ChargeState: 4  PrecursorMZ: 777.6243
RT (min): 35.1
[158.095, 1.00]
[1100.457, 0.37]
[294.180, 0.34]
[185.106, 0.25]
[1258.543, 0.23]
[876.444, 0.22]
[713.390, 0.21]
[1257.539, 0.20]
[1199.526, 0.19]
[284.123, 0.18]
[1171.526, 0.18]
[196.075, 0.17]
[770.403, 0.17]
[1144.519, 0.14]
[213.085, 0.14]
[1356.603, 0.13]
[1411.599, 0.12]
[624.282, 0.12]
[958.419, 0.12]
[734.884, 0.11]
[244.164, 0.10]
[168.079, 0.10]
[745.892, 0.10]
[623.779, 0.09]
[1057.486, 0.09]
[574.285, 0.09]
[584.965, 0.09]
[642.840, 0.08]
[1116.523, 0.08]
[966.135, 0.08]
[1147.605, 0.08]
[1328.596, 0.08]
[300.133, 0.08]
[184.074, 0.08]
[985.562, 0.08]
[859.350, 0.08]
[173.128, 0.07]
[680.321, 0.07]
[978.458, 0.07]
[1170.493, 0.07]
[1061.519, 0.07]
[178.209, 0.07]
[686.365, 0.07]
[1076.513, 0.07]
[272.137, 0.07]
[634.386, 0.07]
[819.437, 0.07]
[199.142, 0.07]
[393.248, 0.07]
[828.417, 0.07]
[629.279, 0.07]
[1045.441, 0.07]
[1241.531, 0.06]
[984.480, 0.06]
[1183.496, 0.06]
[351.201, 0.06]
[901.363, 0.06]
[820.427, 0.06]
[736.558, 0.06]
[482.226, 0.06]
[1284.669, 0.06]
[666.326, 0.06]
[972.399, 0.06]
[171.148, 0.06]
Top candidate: [Delta:H(2)C(2)]-WSVSGDREDAAGVPDAPSHFQHTAGLVFK (confidence 35%)
Identified fragments: {"y2": 294.180, "a1": 185.106, "b12 13C": 1258.543, "y16^2": 876.444, "b12": 1257.539, "internal-PDA": 284.123, "y14^2": 770.403, "b13": 1356.603, "y13^2": 734.884, "y11^2": 642.840, "y10": 1147.605, "b2": 300.133, "y12^2": 686.365, "a2": 272.137, "y6": 634.386, "y3": 393.248, "b12^2": 629.279, "b11-NH3": 1183.496, "y11": 1284.669}

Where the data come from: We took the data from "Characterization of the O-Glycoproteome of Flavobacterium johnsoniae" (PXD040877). The biological material was derived from Flavobacterium johnsoniae UW101. Conditions of this sample: strain: UW101; material: soluble fraction; extract: SDS-PAGE gel bands, trypsin digest. The digest was prepared with trypsin. These spectra were measured on Orbitrap Fusion Lumos.